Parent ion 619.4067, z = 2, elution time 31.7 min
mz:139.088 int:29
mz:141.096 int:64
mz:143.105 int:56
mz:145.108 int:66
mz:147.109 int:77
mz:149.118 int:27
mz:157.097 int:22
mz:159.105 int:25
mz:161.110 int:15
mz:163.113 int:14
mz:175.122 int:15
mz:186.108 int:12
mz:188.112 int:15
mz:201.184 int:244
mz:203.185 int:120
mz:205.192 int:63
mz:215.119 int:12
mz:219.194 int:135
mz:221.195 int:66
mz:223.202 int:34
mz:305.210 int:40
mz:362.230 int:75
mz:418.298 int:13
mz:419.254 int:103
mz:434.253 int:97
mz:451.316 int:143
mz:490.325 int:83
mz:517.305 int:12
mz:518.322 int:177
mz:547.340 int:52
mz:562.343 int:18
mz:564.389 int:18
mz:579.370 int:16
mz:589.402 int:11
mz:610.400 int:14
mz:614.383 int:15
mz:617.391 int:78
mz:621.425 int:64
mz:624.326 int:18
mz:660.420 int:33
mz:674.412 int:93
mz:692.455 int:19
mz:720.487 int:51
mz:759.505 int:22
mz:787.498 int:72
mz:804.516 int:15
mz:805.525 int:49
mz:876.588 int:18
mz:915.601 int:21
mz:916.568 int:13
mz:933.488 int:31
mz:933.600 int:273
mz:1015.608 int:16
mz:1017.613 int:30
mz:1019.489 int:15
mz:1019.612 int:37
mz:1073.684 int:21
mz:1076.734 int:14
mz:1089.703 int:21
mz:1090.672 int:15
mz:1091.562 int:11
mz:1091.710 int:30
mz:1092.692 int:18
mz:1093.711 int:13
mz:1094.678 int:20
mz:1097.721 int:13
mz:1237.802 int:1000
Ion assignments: [(451.316, "y1"), (621.425, "y3"), (720.487, "y4"), (876.588, "y6"), (362.230, "b1"), (419.254, "b2"), (518.322, "b3"), (617.391, "b4"), (674.412, "b5"), (787.498, "b6"), (490.325, "a3"), (759.505, "a6"), (610.400, "precursor-18^2+"), (1237.802, "precursor"), (305.210, "whole tag")]
Interpretation: [+304.2054]-GGVVGIK[+304.2054]
Reliability: very strong, 99%
Other possibilities: n/a
Elemental formula: C42[13C]14H100N14[15N]2O14 | Monoisotopic mass: 1236.8015 Da | Precursor error: -2.2 ppm | Bond coverage: 6 of 6 | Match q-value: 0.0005 | From protein: Fructose-bisphosphate aldolase A (ALDOA, P04075) | Residues: 102-108 | Measured neutral mass: 1236.799 Da | Order not fixed by the main ion series: none

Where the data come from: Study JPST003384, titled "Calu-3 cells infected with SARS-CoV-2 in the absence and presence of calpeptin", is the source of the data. The biological material was derived from Homo sapiens. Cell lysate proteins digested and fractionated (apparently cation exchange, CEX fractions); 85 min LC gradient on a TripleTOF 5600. Conditions of this sample: strain: Calu-3; material: cells. The digest was prepared with trypsin. For these measurements the instrument was TripleTOF 5600.